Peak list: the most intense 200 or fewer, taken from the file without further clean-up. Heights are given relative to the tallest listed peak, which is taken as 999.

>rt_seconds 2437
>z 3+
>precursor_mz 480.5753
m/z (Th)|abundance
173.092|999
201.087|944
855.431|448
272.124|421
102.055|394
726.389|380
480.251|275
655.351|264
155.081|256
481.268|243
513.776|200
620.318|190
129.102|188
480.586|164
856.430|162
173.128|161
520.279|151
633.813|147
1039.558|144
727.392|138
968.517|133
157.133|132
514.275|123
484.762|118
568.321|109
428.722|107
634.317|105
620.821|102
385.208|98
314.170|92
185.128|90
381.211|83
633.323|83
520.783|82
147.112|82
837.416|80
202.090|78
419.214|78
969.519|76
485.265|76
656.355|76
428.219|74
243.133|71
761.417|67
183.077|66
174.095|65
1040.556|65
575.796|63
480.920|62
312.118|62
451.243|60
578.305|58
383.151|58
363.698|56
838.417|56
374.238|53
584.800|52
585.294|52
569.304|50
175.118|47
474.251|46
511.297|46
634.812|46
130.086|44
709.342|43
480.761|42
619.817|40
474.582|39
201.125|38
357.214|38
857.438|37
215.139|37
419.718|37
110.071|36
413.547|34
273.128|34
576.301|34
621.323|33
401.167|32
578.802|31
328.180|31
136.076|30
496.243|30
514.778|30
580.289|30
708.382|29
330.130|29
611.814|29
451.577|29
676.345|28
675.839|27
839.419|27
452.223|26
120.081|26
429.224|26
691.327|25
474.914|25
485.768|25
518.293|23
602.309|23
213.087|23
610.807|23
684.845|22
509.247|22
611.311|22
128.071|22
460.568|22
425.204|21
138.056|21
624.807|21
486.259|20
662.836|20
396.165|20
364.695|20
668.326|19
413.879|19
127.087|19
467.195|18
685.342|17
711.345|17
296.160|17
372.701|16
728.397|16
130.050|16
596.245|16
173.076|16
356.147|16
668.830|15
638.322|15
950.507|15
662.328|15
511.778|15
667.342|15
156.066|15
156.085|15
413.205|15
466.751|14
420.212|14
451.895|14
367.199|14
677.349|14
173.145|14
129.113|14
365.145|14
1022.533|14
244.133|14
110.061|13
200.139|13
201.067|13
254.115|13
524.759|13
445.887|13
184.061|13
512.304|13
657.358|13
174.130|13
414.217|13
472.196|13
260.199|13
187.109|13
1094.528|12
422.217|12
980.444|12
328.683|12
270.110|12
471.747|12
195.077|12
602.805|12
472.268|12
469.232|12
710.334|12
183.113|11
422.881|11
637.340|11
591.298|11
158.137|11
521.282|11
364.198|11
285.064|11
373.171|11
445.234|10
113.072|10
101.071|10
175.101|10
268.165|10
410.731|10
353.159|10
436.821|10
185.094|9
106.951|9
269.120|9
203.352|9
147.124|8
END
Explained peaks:
mz,ion
102.055,E immonium
110.071,H immonium
129.102,y1-H2O+
130.086,y1-NH3+
147.112,y1+
157.133,AL-CO internal
158.137,AL-CO internal iso1
173.092,a2+
174.095,a2+ iso1
183.077,b2-H2O+
185.128,AL internal
201.087,b2+
202.090,b2+ iso1
215.139,LE-CO internal
243.133,LE internal
244.133,a3+
254.115,b3-H2O+
260.199,y2+
272.124,b3+
273.128,b3+ iso1
296.160,EAL-H2O internal
312.118,EAE-H2O internal
314.170,EAL internal
328.180,y6++
328.683,y6++ iso1
330.130,EAE internal
353.159,ASGH internal
357.214,y3-NH3+
363.698,y7++
364.198,y7++ iso1
373.171,a4+
374.238,y3+
383.151,b4-H2O+
385.208,AEAL internal
396.165,SGHN internal
401.167,b4+
413.879,y12+++
414.217,y12+++ iso1
419.214,y8-H2O++
419.718,y8-H2O++ iso1
422.217,GHNL internal
428.219,y8++
484.762,y9++
485.265,y9++ iso1
485.768,y9++ iso2
511.297,y4+
512.304,y4+ iso1
520.279,y10++
520.783,y10++ iso1
521.282,y10++ iso2
568.321,y5+
575.796,y11-H2O++
576.301,y11-H2O++ iso1
584.800,y11++
585.294,b6+
620.318,y12++
620.821,y12++ iso1
621.323,y12++ iso2
637.340,y6-H2O+
638.322,y6-NH3+
655.351,y6+
656.355,y6+ iso1
657.358,y6+ iso2
675.839,y13-H2O++
676.345,y13-H2O++ iso1
684.845,y13++
685.342,y13++ iso1
708.382,y7-H2O+
726.389,y7+
727.392,y7+ iso1
728.397,y7+ iso2
837.416,y8-H2O+
838.417,y8-H2O+ iso1
839.419,y8-H2O+ iso2
855.431,y8+
856.430,y8+ iso1
857.438,y8+ iso2
950.507,y9-H2O+
968.517,y9+
969.519,y9+ iso1
1022.533,y10-NH3+
1039.558,y10+
1040.556,y10+ iso1
Sequences that fit:
1. AEAEALEASGHNLK | 0.99
Modifications: none
Calculated monoisotopic mass: 1438.7052 Da
Intensity explained: 67%
Source protein: Adenylosuccinate synthetase (purA, A0A412Y5X7)
Organism: Bacteroides intestinalis

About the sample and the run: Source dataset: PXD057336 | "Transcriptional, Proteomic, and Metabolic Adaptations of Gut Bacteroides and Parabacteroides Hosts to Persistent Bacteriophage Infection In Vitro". The digest was prepared with trypsin. These are HCD spectra acquired on Orbitrap Exploris 480.